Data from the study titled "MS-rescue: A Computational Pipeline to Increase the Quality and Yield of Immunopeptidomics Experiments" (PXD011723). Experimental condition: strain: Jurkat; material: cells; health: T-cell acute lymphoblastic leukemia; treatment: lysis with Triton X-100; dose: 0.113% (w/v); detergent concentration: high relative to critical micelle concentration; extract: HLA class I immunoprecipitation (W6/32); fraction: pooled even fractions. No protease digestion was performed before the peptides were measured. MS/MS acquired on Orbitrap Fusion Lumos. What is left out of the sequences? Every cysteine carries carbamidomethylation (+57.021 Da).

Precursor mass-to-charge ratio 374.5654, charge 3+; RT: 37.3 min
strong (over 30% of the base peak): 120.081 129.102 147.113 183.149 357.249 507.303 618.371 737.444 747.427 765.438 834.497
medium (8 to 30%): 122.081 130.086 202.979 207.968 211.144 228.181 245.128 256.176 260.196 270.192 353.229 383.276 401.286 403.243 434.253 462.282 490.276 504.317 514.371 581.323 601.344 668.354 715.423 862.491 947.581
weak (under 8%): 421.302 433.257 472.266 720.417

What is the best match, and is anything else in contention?
RVFSKFPIK - 99%

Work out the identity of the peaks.
147.113: y1 | 260.196: y2 | 357.249: y3 | 504.317: y4 | 256.176: b2 | 403.243: b3 | 490.276: b4 | 618.371: b5 | 765.438: b6 | 862.491: b7 | 129.102: y1-H2O | 130.086: y1-NH3 | 120.081: b2-NH3++ | 472.266: b4-H2O | 601.344: b5-NH3 | 747.427: b6-H2O | 228.181: a2 | 462.282: a4 | 737.444: a6 | 834.497: a7 | 183.149: int PI-CO | 211.144: int PI | 245.128: int FP

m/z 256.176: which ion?
m/z 256.176 is identified as b2, representing the first 2 residues (RV), charge 1+.